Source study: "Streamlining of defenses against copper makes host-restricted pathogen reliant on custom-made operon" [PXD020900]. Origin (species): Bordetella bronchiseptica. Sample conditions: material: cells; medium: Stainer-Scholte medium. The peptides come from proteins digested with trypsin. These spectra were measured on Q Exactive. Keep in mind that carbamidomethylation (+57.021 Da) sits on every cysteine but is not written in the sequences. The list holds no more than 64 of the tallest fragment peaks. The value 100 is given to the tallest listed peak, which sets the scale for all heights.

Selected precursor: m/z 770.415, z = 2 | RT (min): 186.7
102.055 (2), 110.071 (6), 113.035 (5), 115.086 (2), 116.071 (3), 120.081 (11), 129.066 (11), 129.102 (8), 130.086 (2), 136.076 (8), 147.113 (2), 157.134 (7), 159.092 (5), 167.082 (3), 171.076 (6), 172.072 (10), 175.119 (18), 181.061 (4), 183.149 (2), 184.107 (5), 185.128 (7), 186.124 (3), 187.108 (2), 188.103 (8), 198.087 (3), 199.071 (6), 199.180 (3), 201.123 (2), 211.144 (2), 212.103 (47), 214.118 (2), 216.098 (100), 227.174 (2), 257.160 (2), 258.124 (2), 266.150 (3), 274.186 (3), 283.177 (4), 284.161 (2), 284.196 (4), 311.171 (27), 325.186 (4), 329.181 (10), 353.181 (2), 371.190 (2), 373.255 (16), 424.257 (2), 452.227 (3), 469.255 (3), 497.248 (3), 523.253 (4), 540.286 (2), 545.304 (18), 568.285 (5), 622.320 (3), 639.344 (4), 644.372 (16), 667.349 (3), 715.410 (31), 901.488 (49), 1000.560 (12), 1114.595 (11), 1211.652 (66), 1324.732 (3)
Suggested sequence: TNLPNVWAVGDVVR
Confidence: firm, 99%
Close rivals: none
Chemical formula: C69H110N20O20; Bond coverage: 11 of 13; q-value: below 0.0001; Order not fixed by the main ion series: T1-N2, G10-D11
Ion assignments:
imm(W): 159.092
y1: 175.119
int. LP-CO: 183.149
int. PN-CO: 184.107
int. NV-CO: 186.124
a2: 188.103
b2-H2O: 198.087
b2-NH3: 199.071
int. LP: 211.144
int. PN: 212.103
int. NV: 214.118
b2: 216.098
y2-NH3: 257.160
int. WA: 258.124
y2: 274.186
b3-H2O: 311.171
int. NLP: 325.186
b3: 329.181
int. VGDV: 371.190
y3: 373.255
int. LPNV: 424.257
int. PNVW: 497.248
b5-NH3: 523.253
y5: 545.304
int. PNVWA: 568.285
b6-NH3: 622.320
b6: 639.344
y6: 644.372
y7: 715.410
y8: 901.488
y9: 1000.560
y10: 1114.595
y11: 1211.652
y12: 1324.732